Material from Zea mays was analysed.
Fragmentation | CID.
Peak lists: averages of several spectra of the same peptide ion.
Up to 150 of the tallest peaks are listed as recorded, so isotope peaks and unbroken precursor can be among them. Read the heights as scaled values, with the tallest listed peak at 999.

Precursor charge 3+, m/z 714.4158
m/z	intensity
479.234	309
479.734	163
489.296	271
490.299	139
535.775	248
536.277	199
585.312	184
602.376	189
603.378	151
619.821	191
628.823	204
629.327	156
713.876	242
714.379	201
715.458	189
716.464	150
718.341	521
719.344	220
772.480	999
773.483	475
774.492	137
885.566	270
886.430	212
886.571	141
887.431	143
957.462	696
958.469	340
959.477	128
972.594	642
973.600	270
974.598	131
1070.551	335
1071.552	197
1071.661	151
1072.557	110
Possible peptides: {"RGDELFPAALVSLGLLGVVSK": "strong"}
PTMs: none
Elemental formula: C98H165N25O28
Theoretical neutral mass: 2140.2256 Da
Share of listed intensity explained: 92%
Order not shown by the fragments: R1-F6, P7-A8, G14-L15, G17-K21
Fragment matches: 772.480 [y8+], 957.462 [b9+], 972.594 [y10+], 718.341 [b6+], 773.483 [y8+ iso1], 958.469 [b9+ iso1], 1070.551 [b10+], 479.234 [b9++], 489.296 [y5+], 885.566 [y9+], 973.600 [y10+ iso1], 535.775 [b10++], 719.344 [b6+ iso1], 886.430 [b8+], 628.823 [b12++], 536.277 [b10++ iso1], 1071.552 [b10+ iso1], 619.821 [b12-H2O++], 602.376 [y6+], 585.312 [b11++], 479.734 [b9++ iso1], 629.327 [b12++ iso1], 603.378 [y6+ iso1], 1071.661 [y11+], 887.431 [b8+ iso1], 886.571 [y9+ iso1], 490.299 [y5+ iso1], 774.492 [y8+ iso2], 974.598 [y10+ iso2], 959.477 [b9+ iso2], 1072.557 [b10+ iso2]